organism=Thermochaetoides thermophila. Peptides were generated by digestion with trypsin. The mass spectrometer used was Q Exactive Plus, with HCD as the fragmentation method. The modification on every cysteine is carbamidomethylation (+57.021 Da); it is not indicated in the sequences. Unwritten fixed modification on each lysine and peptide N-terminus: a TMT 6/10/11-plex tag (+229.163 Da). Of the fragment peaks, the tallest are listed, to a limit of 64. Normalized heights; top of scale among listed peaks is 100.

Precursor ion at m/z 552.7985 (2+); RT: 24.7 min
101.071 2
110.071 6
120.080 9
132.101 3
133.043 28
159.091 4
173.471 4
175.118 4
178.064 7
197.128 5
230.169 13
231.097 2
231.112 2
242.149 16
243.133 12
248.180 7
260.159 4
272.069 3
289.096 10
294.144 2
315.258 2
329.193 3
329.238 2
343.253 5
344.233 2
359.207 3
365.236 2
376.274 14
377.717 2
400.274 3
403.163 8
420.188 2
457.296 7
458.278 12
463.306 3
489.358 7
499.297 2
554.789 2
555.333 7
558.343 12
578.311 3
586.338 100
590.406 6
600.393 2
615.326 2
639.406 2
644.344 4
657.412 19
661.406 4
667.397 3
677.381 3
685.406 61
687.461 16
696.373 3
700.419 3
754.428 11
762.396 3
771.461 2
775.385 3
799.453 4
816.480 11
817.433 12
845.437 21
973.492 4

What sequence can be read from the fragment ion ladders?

Precursor (2+) at m/z 552.7985: neutral mass 1103.582 Da.

y ladder, starting at 19.018 for water plus a proton, read from the C-terminus:
y1 132.101: +113.083 = L/I
y2 260.159: +128.058 = Q
y3 420.188: +160.029 = C(+57.02)
Subtract the last y ion from the whole peptide (MH+): 684.40 = a stretch that the mass alone does not identify

With a proton (1.007) as the starting point, the b ladder from the N-terminus reads:
b1 343.253: +342.246 = L/I with the terminal +229.16
b2 400.274: +57.021 = G
b3 457.296: +57.022 = G
b4 586.338: +129.042 = E
b5 685.406: +99.068 = V
b6 845.437: +160.031 = C(+57.02)
b7 973.492: +128.055 = Q
MH+ minus water minus the last b ion: 113.09 = L/I

So the match is LGGEVCQL, and its mass works out to 1103.585 Da. The ladders do not distinguish L from I.

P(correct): 0.99
Ions assigned: y1 at 132.101, y2 at 260.159, y3 at 420.188, b1 at 343.253, b2 at 400.274, b3 at 457.296, b4 at 586.338, b5 at 685.406, b6 at 845.437, b7 at 973.492, y2-H2O at 242.149, y2-NH3 at 243.133, y3-NH3 at 403.163, b5-H2O at 667.397, a1 at 315.258, a4 at 558.343, a5 at 657.412, internal CQ at 289.096, imm Q at 101.071, imm C(cam) at 133.043, intact tag at 230.169